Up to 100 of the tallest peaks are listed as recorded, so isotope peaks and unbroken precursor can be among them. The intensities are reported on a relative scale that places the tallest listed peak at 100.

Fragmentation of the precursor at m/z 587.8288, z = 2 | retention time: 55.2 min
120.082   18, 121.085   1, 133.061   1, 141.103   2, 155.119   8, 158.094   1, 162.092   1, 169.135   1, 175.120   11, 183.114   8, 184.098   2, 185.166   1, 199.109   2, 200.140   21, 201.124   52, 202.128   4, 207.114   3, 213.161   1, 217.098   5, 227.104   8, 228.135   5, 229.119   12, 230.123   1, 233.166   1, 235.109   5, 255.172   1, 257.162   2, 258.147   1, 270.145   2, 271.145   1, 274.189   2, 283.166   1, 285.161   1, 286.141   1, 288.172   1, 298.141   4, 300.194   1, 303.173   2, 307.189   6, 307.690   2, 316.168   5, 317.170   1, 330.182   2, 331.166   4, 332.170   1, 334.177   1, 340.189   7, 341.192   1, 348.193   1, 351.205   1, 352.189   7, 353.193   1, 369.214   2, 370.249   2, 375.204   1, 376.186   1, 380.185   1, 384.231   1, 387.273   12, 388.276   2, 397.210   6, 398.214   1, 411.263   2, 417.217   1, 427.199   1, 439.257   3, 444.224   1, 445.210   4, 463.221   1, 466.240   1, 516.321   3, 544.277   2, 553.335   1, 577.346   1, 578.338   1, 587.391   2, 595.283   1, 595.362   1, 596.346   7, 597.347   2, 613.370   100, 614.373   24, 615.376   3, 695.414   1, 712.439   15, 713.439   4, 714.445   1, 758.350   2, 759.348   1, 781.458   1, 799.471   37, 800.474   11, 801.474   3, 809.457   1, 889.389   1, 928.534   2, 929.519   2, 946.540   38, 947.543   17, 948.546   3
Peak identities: 175.120 = y1 +R | 274.189 = y2 +V | 387.273 = y3 +I | 516.321 = y4 +E | 613.370 = y5 +P | 307.189 = y5 2+ | 712.439 = y6 +V | 799.471 = y7 +S | 946.540 = y8 +F | 229.119 = b2 +N(+0.98)I | 376.186 = b3 +F | 463.221 = b4 +S | 158.094 = y1-NH3 | 257.162 = y2-NH3 | 370.249 = y3-NH3 | 595.362 = y5-H2O | 596.346 = y5-NH3 | 695.414 = y6-NH3 | 781.458 = y7-H2O | 928.534 = y8-H2O | 929.519 = y8-NH3 | 445.210 = b4-H2O | 544.277 = b5-H2O | 201.124 = a2 | 348.193 = a3 | 185.166 = internal IV-CO | 199.109 = internal PE-CO | 207.114 = internal FS-CO | 213.161 = internal IV | 217.098 = internal FS-H2O | 227.104 = internal PE | 235.109 = internal FS | 316.168 = internal FSV-H2O | 334.177 = internal FSV | 340.189 = internal PEI | 439.257 = internal VPEI | 120.082 = imm. F | 121.085 = imm. F M+1 | 202.128 = a2 M+1 | 230.123 = b2 M+1 | 307.690 = y5 2+ M+1 | 317.170 = internal FSV-H2O M+1 | 341.192 = internal PEI M+1 | 388.276 = y3 M+1 | 597.347 = y5-NH3 M+1 | 614.373 = y5 M+1 | 615.376 = y5 M+2 | 713.439 = y6 M+1 | 714.445 = y6 M+2 | 800.474 = y7 M+1 | 801.474 = y7 M+2 | 947.543 = y8 M+1 | 948.546 = y8 M+2
Hits:
* N(+0.98)IFSVPEIVR (prob. 99%)
Elemental formula: C54H87N13O16 | Calculated monoisotopic mass: 1173.6394 Da | Intensity explained: 80% | Bond coverage: 8 of 9 | Organism: Homo sapiens | Neutral mass: 1173.643 Da | Order taken from the database: N1-I2

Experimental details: Sample species: Homo sapiens. Proteins were subjected to digestion with trypsin. Dissociation method: HCD.